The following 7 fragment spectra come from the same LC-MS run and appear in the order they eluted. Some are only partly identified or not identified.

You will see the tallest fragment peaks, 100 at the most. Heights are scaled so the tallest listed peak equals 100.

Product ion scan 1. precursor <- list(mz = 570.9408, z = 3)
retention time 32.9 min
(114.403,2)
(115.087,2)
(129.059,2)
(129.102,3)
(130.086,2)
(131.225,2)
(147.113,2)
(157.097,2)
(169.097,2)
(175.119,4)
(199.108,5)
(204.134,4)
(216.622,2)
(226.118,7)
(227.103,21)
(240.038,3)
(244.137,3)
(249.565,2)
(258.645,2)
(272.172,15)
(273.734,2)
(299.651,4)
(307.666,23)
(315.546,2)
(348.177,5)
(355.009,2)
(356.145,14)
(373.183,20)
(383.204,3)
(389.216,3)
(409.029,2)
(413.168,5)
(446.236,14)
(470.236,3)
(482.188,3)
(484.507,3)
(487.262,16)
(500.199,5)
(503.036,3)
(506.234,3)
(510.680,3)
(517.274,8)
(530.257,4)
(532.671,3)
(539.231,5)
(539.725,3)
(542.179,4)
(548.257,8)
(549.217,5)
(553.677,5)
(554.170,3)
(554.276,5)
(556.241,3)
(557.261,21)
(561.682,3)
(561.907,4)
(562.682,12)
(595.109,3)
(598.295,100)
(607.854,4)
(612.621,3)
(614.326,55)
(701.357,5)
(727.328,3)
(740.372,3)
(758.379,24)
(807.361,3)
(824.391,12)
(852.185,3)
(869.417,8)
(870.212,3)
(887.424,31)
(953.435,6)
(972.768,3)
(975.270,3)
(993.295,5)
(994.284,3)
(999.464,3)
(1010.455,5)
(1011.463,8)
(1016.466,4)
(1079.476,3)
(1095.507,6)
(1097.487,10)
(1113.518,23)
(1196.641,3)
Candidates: not identified

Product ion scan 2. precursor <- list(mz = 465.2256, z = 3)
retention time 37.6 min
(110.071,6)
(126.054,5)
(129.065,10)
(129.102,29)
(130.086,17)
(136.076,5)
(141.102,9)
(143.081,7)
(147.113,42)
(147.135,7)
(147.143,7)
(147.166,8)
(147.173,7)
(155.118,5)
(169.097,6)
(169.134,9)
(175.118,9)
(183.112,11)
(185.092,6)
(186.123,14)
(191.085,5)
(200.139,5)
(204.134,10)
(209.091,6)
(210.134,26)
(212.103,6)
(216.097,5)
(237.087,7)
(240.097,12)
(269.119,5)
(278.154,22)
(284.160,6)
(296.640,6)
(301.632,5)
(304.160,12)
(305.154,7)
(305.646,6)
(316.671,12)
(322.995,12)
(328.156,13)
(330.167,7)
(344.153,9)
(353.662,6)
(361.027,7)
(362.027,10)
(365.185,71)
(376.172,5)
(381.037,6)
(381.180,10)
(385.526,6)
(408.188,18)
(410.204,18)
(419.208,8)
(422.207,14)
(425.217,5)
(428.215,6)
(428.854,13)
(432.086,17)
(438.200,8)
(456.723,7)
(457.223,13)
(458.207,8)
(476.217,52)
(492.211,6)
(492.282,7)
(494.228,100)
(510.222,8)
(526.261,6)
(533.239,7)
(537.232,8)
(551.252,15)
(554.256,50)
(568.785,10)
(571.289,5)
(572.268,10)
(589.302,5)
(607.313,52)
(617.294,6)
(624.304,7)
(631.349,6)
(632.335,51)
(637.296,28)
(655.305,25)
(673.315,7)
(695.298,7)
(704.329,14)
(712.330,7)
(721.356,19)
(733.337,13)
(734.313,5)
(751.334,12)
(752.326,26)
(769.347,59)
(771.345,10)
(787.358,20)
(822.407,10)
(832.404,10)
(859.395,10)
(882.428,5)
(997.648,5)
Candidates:
  EQKE(cam)TNIESMK (prob. 45%)
  EQK(cam)ETNIESMK (prob. 30%)
The fragments leave the site open.
Peak assignments for the leading candidate: 494.228 [y4] | 365.185 [y3] | 769.347 [b6-18] | 476.217 [y4-18] | 607.313 [y5] | 554.256 [b4-18] | 147.113 [y1] | 129.102 [y1-18] | 655.305 [b5-18] | 278.154 [y2] | 787.358 [b6] | 721.356 [y6] | 130.086 [y1-17] | 704.329 [y6-17] | 328.156 [b5-18^2] | 304.160 [y5^2] | 240.097 [b2-18] | 572.268 [b4] | 822.407 [y7] | 568.785 [y9^2] | 624.304 [y10-17^2] | 330.167 [IES internal] | 673.315 [b5] | 185.092 [b3-17^2] | 216.097 [TN internal] | 882.428 [b7-18] | 589.302 [y5-18]

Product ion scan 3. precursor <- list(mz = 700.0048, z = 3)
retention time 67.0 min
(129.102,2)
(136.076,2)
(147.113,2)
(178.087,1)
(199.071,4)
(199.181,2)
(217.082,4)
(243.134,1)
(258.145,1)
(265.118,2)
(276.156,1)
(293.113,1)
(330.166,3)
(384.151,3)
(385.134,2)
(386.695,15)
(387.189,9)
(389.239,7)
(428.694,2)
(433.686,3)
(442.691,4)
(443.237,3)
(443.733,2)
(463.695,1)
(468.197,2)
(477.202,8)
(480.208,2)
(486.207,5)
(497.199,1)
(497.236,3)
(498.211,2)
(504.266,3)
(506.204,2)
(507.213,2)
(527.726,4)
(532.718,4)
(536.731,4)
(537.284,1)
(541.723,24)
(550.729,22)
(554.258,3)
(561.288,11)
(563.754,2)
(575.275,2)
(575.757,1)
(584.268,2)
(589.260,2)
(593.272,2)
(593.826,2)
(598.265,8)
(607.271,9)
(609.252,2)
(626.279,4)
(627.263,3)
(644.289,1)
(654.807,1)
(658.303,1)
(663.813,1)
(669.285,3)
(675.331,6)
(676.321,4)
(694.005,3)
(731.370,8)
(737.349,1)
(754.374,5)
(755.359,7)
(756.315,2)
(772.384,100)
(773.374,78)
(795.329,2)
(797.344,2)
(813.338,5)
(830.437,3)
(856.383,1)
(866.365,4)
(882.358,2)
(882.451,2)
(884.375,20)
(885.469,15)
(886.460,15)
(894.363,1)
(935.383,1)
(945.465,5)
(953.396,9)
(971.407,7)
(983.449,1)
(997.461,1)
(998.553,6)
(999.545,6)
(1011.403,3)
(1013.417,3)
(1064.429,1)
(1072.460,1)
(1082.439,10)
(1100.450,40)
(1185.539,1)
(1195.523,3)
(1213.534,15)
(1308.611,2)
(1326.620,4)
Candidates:
  YENGK(ac)YDIKDVGVDNAGAK (prob. 20%)
  (ac)-YENGKYDIKDVGVDNAGAK (prob. 20%)
The fragments leave the site open.
Peak assignments for the leading candidate: 731.370 [y8] | 945.465 [y10] | 626.279 [b10-17^2] | 694.005 [precursor-18^3] | 830.437 [y9] | 797.344 [b6] | 136.076 [immonium Y] | 129.102 [y1-18] | 147.113 [y1] | 265.118 [a2] | 575.275 [y6] | 593.826 [y12^2] | 894.363 [b7-18] | 293.113 [b2] | 258.145 [y3-17] | 537.284 [y11^2]

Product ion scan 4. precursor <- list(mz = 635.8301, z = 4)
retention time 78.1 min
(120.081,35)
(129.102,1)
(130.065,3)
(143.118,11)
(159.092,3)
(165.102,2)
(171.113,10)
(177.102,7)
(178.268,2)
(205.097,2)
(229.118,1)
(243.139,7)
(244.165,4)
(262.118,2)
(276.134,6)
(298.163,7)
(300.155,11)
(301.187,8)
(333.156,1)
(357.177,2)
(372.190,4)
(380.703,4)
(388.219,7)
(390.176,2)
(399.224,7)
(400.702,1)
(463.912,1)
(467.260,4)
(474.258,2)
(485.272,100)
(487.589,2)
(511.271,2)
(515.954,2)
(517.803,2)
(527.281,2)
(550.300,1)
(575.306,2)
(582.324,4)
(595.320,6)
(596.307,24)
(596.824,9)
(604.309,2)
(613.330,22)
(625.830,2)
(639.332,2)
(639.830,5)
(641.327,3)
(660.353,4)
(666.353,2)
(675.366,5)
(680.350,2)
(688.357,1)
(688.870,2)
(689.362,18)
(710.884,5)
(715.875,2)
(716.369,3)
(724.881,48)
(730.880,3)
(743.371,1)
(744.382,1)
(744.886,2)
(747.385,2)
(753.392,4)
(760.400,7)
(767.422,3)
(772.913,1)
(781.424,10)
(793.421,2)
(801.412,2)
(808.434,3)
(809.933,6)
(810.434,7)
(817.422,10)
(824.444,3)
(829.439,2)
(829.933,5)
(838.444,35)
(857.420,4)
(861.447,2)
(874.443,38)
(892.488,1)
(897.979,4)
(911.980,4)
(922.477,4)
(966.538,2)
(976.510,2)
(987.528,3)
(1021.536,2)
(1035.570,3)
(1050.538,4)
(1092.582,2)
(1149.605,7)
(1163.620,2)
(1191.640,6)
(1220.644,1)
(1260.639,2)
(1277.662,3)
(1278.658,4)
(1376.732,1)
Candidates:
  VGAGSRPK(ac)PEAPMAKGKSTTLTQGE (prob. 30%)
  (ac)-VGAGSRPKPEAPMAKGKSTTLTQGE (prob. 10%)
The fragments leave the site open.
Peak assignments for the leading candidate: 724.881 [y14^2] | 143.118 [immonium K(ac)] | 760.400 [b15^2] | 1149.605 [y11] | 595.320 [b12^2] | 372.190 [b5] | 716.369 [y14-17^2] | 575.306 [y11^2] | 1092.582 [b11] | 715.875 [y14-18^2] | 1021.536 [b10] | 511.271 [b10^2] | 639.332 [y18^3] | 892.488 [b9] | 1220.644 [y12] | 129.102 [a2]

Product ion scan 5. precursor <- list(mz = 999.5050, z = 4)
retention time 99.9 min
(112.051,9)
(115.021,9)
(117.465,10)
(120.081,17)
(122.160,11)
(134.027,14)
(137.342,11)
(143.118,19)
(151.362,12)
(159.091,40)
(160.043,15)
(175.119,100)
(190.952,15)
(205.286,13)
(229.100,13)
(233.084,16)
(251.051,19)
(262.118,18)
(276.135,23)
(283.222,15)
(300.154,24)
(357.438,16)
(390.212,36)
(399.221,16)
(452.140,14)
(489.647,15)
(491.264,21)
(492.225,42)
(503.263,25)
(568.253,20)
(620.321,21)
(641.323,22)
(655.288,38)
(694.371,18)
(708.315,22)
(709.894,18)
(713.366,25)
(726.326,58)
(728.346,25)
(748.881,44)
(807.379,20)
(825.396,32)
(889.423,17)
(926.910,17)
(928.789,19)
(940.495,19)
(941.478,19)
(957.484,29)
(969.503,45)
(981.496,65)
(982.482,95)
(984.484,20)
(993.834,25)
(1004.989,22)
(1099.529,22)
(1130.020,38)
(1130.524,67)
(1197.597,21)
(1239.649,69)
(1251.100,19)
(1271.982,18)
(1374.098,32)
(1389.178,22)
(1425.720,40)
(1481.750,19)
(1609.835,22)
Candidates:
  AVEVQNKPMIEWALGGFQPSGPKGLEPPEEEKNPYK at M+1 (prob. 25%)
  AVEVQNKPMIEWALGGFQPSGPKGLEPPEEEKN(deam)PYK (prob. 20%)
  AVEVQNKPMIEWALGGFQ(deam)PSGPKGLEPPEEEKNPYK (prob. 10%)
The extra dalton could be deamidation or an isotope peak.
Peak assignments for the leading candidate: 1239.649 [b11] | 981.496 [y35^4] | 748.881 [b13^2] | 159.091 [immonium W] | 1425.720 [b12] | 728.346 [y12-17^2] | 503.263 [y4-18] | 713.366 [b12^2] | 300.154 [b3] | 641.323 [b6] | 1609.835 [b14] | 620.321 [b11^2] | 143.118 [a2] | 262.118 [GGF internal] | 120.081 [immonium F] | 399.221 [b4]

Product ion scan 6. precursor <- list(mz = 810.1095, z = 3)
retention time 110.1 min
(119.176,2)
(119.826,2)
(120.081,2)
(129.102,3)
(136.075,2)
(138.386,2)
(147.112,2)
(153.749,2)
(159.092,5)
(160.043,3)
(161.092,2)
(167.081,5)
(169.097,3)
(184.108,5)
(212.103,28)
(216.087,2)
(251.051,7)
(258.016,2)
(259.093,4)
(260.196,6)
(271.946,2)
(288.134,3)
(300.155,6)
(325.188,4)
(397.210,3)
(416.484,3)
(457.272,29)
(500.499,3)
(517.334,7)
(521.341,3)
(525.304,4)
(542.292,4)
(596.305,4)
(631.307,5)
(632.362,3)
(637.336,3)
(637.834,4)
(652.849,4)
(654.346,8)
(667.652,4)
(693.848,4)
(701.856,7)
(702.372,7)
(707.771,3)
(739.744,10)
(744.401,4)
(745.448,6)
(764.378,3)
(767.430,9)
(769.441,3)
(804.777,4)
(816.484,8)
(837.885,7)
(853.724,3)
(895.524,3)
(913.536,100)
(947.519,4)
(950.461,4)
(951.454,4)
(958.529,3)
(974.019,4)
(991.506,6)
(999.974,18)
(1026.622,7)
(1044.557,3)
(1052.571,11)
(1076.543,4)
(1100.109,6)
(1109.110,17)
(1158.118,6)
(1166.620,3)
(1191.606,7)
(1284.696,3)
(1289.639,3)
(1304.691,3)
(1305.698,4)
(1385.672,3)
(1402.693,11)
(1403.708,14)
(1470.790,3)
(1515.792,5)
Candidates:
  D(-h2o)LLPNPPKTWEEIPALDKELK (prob. 80%)
Peak assignments: 913.536 [y8] | 457.272 [y8^2] | 212.103 [PN internal] | 1403.708 [b12 isotope] | 1402.693 [b12] | 654.346 [PALDKE internal] | 816.484 [y7] | 517.334 [y4] | 701.856 [b12^2] | 1026.622 [y9] | 260.196 [y2] | 745.448 [y6] | 300.155 [ALD internal] | 159.092 [immonium W] | 1515.792 [b13] | 184.108 [PN-28 internal] | 947.519 [y16^2] | 525.304 [PALDK internal] | 637.834 [b11^2 isotope] | 1076.543 [b19-17^2] | 259.093 [EE internal] | 325.188 [LPN internal] | 895.524 [y8-18] | 1044.557 [y18-17^2] | 637.336 [b11^2] | 1284.696 [y11] | 632.362 [y5] | 958.529 [b9] | 129.102 [y1-18] | 1470.790 [y12] | 1385.672 [b12-17] | 288.134 [TW internal] | 397.210 [PALD internal] | 169.097 [PA internal] | 147.112 [y1]

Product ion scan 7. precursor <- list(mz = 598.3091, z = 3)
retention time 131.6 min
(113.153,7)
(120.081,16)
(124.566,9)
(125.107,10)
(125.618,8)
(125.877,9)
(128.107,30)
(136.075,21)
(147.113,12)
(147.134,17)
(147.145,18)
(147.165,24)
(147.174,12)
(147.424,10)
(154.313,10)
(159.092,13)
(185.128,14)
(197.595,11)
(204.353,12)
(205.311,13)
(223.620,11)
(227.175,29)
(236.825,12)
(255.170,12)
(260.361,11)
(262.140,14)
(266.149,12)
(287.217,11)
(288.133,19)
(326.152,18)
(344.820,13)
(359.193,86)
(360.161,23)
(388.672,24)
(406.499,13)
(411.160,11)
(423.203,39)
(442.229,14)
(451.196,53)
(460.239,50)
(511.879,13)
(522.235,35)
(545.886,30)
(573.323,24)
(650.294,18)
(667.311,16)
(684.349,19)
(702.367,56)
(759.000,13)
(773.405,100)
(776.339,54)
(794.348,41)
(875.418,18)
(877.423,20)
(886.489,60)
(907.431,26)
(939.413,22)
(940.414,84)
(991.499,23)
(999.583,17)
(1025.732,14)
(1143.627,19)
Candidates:
  (+26)-FGGYAQSGLLAEITPDK (prob. 90%)
PTMs: an acetaldehyde adduct on the N-terminus; Share of listed intensity explained: 54%; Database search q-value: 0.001; Protein match: Maltose/maltodextrin-binding periplasmic protein (malE, P0AEX9); Stretches of unproven order: F1-G3, S7-G8
Peak assignments: 773.405 [y7] | 359.193 [y3] | 886.489 [y8] | 702.367 [y6] | 776.339 [b8-18] | 451.196 [b4] | 460.239 [y4] | 794.348 [b8] | 423.203 [a4] | 522.235 [b5] | 227.175 [LL internal] | 907.431 [b9] | 573.323 [y5] | 136.075 [immonium Y] | 288.133 [b3] | 1143.627 [y11] | 650.294 [b6] | 120.081 [immonium F] | 262.140 [y2] | 442.229 [y4-18] | 185.128 [LA internal] | 147.113 [y1]

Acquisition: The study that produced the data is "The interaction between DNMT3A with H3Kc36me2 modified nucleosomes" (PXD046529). Source organism: Homo sapiens. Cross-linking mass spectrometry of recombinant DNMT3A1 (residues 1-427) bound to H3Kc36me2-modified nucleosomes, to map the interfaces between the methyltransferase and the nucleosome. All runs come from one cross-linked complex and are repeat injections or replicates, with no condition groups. Sample conditions: material: recombinant DNMT3A1 (1-427) in complex with H3Kc36me2 nucleosomes; treatment: EDC/sulfo-NHS cross-linking; extract: gel bands above DNMT3A1 1-427, tryptic digest. Digested with trypsin. The data come from Orbitrap Fusion Lumos.